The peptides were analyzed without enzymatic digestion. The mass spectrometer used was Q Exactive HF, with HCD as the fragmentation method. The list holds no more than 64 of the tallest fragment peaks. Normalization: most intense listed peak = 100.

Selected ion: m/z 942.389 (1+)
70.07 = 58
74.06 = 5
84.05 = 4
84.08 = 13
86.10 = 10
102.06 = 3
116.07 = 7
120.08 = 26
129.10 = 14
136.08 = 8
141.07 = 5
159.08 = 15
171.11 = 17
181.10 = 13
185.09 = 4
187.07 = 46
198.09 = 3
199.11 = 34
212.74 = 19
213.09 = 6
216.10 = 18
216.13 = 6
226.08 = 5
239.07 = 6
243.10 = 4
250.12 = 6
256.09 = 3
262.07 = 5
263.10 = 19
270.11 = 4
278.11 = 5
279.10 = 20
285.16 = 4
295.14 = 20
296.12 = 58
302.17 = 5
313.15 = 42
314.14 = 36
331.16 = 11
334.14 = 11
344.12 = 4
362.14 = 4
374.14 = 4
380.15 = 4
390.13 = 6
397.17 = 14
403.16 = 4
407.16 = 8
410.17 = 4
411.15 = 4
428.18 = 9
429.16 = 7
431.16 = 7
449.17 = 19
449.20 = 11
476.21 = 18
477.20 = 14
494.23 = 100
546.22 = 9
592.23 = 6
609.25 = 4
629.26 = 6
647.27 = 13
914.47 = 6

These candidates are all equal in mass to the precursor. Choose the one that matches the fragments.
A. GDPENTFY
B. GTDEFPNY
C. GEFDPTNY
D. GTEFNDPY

The answer is GEFDPTNY, option C. Matched b and y ions: 1 for A, 3 for B, 9 for C and 1 for D.

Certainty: firm
Fragment annotation: y4 (494.23) | immonium P (70.07) | y2 (296.12) | b2 (187.07) | int. PTN (313.15) | int. DPT (314.14) | int. PT (199.11) | immonium F (120.08) | int. PTN-18 (295.14) | b4 (449.17) | int. FD (263.10) | y4-18 (476.21) | int. TN (216.10) | int. PT-28 (171.11) | a2 (159.08) | y3 (397.17) | y4-17 (477.20) | int. PT-18 (181.10) | b6 (647.27) | b3 (334.14) | b5 (546.22) | int. DPTN (428.18) | immonium Y (136.08) | b4-18 (431.16) | int. DP (213.09) | y5-17 (592.23) | b6-18 (629.26) | immonium T (74.06) | y2-18 (278.11) | y5 (609.25) | int. DP-28 (185.09) | immonium E-18 (84.05) | int. TN-18 (198.09) | immonium E (102.06)